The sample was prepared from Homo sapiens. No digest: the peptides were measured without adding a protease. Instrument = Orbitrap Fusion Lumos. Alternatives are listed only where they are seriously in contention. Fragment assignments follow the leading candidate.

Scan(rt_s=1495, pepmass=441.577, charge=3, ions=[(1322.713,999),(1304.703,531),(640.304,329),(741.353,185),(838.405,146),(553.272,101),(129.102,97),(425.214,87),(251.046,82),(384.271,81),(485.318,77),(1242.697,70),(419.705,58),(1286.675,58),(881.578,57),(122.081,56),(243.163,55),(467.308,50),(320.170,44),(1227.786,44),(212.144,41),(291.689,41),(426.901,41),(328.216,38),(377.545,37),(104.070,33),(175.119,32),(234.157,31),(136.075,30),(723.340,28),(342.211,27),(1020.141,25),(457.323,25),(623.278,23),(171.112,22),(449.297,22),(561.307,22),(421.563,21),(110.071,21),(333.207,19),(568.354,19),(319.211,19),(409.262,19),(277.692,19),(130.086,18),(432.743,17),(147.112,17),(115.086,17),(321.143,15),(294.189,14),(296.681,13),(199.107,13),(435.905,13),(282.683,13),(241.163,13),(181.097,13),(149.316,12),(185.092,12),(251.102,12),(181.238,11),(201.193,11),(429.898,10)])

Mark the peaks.
immonium Y 136.08; y1 175.12; b4-H2O^2 234.16; b4^2 243.16; b5-H2O^2 282.68; b5^2 291.69; y2-H2O 320.17; b6-H2O^2 333.21; b6^2 342.21; b3 384.27; y7^2 419.71; y3 425.21; precursor-NH3^3 435.91; a4 457.32; b4-H2O 467.31; b4 485.32; y4 553.27; y5-NH3 623.28; y5 640.30; y6-H2O 723.34; y6 741.35; y7 838.41; precursor 1322.71

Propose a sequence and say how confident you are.
- RVKTPTSQSYR (confident, 99%)

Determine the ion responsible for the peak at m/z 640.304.
What appears at m/z 640.304 is y5, namely the last 5 residues (SQSYR), charge 1+.

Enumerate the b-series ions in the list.
b3, b4, b5 and b6.